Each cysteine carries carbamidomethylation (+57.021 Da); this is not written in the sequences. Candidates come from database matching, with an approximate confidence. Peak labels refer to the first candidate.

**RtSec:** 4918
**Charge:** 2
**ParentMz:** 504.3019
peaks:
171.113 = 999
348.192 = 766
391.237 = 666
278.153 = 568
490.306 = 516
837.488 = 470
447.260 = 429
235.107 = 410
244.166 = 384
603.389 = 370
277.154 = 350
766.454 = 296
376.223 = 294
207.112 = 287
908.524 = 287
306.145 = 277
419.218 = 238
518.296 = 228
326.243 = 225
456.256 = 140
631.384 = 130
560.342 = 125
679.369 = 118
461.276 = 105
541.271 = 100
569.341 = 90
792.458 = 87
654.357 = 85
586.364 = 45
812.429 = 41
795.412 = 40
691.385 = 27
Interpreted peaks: 278.153 y2 | 391.237 y3 | 490.306 y4 | 603.389 y5 | 766.454 y6 | 837.488 y7 | 908.524 y8 | 171.113 b2 | 518.296 b5 | 586.364 y5-NH3 | 207.112 int. AY-CO | 235.107 int. AY | 277.154 int. YL | 306.145 int. AAY | 326.243 int. LVL | 348.192 int. AYL | 376.223 int. YLV | 447.260 int. AYLV
Sequence: VAAYLVLMK [99%]
Modifications: none
Theoretical neutral mass: 1006.5885 Da
Share of listed intensity explained: 81%
Bond coverage: 7 of 8
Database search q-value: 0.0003
Observed mass: 1006.589 Da
Order not fixed by the main ion series: M8-K9

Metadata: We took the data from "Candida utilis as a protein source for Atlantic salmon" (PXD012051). Species sampled: Salmo salar. Conditions of this sample: material: blood plasma. The enzyme used for digestion was trypsin. The data come from Q Exactive.